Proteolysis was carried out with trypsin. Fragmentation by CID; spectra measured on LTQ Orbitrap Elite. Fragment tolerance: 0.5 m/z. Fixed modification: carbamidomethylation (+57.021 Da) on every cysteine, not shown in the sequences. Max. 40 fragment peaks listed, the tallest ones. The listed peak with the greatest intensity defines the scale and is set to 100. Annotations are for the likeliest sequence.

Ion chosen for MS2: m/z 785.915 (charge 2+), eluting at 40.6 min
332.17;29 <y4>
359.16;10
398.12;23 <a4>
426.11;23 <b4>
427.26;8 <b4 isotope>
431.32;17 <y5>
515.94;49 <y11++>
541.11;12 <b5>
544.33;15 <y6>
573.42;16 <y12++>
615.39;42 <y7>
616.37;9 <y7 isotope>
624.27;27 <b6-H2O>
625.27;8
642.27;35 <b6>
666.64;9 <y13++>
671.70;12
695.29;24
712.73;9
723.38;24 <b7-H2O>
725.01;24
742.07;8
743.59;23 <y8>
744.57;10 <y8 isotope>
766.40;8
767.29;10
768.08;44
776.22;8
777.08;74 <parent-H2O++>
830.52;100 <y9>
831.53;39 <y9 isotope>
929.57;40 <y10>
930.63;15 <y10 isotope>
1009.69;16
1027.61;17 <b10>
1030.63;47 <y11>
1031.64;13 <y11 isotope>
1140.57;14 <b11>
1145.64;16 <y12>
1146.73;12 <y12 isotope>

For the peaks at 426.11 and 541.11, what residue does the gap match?
The distance between the peaks is 115.00, which fits the residue mass of aspartate (D), 115.03.

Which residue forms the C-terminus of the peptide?
K, that is, lysine.

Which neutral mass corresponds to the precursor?
1569.815 Da; that is (m/z − 1.00728) times 2.

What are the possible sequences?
{"(pyro)-QAGWDTVSKAIVGGAK": "99%"}

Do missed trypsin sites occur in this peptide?
Yes; the enzyme missed 1, after K9.

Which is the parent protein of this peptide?
Bifunctional autolysin (atl, P0C5Z8), residues 1177 to 1192 (other genes whose proteins hold it: 16).

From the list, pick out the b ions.
b4, b5, b6, b10 and b11.